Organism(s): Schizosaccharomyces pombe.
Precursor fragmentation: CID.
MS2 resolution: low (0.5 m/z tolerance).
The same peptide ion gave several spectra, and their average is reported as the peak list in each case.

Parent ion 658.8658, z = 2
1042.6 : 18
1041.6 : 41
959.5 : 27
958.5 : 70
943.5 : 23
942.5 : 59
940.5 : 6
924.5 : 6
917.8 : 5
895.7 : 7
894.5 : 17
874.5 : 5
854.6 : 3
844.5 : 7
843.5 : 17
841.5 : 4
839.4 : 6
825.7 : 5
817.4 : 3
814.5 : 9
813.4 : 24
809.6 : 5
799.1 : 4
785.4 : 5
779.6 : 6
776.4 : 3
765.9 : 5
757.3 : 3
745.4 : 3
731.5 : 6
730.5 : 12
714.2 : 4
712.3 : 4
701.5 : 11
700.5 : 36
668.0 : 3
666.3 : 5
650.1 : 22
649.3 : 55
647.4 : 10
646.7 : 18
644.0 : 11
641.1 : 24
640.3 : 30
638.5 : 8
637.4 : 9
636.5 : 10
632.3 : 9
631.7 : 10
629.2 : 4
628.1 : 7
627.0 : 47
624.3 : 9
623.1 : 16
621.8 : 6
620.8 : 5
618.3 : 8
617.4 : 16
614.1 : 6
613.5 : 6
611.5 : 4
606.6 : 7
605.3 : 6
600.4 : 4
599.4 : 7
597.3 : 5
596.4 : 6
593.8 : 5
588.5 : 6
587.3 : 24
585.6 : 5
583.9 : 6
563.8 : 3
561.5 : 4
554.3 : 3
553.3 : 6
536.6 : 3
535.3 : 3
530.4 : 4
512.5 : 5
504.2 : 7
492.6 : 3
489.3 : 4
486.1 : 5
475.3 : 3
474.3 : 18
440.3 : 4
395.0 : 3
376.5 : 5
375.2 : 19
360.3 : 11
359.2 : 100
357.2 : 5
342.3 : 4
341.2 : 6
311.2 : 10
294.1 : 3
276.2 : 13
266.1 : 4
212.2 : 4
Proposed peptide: M(+15.99)KVEIILDPSR
Reliability: 0.99
Alternative assignments: nothing close
Mods: oxidation on M1 | Molecular formula: C57H101N15O18S | Share of listed intensity explained: 52% | Taxon: Schizosaccharomyces pombe
Interpreted peaks: y3 at 359.2, y4 at 474.3, y5 at 587.3, y6 at 700.5, y7 at 813.4, y8 at 942.5, y9 at 1041.6, b2 at 276.2, b3 at 375.2, b4 at 504.2, b5 at 617.4, b6 at 730.5, b7 at 843.5, b8 at 958.5, y3-H2O at 341.2, y8-H2O at 924.5, b3-H2O at 357.2, b5-H2O at 599.4, b8-H2O at 940.5, y3 M+1 at 360.3, y4 M+1 at 475.3, b5 M+1 at 618.3, y6 M+1 at 701.5, b6 M+1 at 731.5, y7 M+1 at 814.5, b7 M+1 at 844.5, y8 M+1 at 943.5, b8 M+1 at 959.5, y9 M+1 at 1042.6